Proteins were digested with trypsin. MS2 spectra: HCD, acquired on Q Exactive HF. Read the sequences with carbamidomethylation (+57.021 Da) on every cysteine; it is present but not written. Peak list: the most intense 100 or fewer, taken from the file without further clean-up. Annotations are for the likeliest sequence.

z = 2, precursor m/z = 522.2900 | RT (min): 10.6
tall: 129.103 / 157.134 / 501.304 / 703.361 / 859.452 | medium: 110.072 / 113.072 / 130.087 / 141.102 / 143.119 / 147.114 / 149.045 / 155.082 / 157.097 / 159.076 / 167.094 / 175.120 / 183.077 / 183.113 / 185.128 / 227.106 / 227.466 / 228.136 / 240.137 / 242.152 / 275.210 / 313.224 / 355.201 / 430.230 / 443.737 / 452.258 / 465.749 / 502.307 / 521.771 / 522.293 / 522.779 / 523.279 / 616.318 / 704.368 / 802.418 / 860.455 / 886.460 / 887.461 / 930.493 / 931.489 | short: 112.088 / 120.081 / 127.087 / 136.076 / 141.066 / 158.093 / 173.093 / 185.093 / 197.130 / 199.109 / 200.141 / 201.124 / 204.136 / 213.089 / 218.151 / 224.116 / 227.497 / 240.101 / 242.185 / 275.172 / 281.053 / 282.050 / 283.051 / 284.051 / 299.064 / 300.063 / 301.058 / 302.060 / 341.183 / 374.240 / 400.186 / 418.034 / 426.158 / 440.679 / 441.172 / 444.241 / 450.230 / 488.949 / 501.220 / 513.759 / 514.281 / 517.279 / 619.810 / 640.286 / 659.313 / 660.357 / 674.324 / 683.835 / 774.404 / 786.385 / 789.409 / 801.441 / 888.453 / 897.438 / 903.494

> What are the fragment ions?
147.114: y1 +K, 275.210: y2 +K, 501.304: y4 +PE, 703.361: y6 +SD, 802.418: y7 +V, 859.452: y8 +G, 430.230: y8²⁺, 930.493: y9 +A, 465.749: y9²⁺, 185.128: b2 +LA, 242.152: b3 +G, 129.103: y1-H2O, 130.087: y1-NH3, 157.134: a2, 522.293: p²⁺, 228.136: internal-AGV, 355.201: internal-PEK, 502.307: y4 M+1, 704.368: y6 M+1, 860.455: y8 M+1, 931.489: y9 M+1

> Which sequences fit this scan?
LAGVSDPEKK
Estimated probability: 99%
Competing matches: none in contention

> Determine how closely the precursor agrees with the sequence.
Theoretical m/z = 522.2902, thus error = -0.4 ppm.

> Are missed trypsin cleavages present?
1 in total, after K9.